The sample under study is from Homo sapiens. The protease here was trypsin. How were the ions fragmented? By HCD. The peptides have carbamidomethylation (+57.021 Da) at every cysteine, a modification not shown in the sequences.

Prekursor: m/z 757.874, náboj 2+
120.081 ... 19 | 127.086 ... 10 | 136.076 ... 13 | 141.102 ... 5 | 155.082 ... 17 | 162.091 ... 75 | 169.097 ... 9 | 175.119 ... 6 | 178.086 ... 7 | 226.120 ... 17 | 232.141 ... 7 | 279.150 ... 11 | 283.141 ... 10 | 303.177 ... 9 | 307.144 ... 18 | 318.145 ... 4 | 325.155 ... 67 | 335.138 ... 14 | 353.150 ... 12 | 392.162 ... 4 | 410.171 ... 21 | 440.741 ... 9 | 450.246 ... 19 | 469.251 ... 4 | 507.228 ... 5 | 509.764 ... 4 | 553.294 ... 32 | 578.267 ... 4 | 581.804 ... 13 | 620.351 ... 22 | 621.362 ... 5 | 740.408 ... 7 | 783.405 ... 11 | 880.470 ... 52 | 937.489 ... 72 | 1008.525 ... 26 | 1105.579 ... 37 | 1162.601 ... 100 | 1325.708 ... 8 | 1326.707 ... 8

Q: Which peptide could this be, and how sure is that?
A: (+42.01)-FYGPAGPYGIFAGR
Conf.: almost certain

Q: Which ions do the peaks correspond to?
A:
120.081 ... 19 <immonium F> | 127.086 ... 10 <GP-CO internal> | 136.076 ... 13 <immonium Y> | 141.102 ... 5 <PA-CO internal> | 155.082 ... 17 <GP internal> | 162.091 ... 75 <a1> | 169.097 ... 9 <PA internal> | 175.119 ... 6 <y1> | 178.086 ... 7 <n/a> | 226.120 ... 17 <GPA internal> | 232.141 ... 7 <y2> | 279.150 ... 11 <n/a> | 283.141 ... 10 <GPAG internal> | 303.177 ... 9 <y3> | 307.144 ... 18 <n/a> | 318.145 ... 4 <YGP internal> | 325.155 ... 67 <a2> | 335.138 ... 14 <b2-H2O> | 353.150 ... 12 <b2> | 392.162 ... 4 <b3-H2O> | 410.171 ... 21 <b3> | 440.741 ... 9 <y8 2+> | 450.246 ... 19 <y4> | 469.251 ... 4 <y9 2+> | 507.228 ... 5 <b4> | 509.764 ... 4 <n/a> | 553.294 ... 32 <y11 2+> | 578.267 ... 4 <b5> | 581.804 ... 13 <y12 2+> | 620.351 ... 22 <y6> | 621.362 ... 5 <n/a> | 740.408 ... 7 <n/a> | 783.405 ... 11 <n/a> | 880.470 ... 52 <y8> | 937.489 ... 72 <y9> | 1008.525 ... 26 <y10> | 1105.579 ... 37 <y11> | 1162.601 ... 100 <y12> | 1325.708 ... 8 <n/a> | 1326.707 ... 8 <n/a>

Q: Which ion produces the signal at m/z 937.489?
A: m/z 937.489 represents y9, namely the last 9 residues (GPYGIFAGR), charge 1+.

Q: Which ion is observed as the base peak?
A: At m/z 1162.601 the ion is y12, which denotes the last 12 residues (GPAGPYGIFAGR), charge 1+.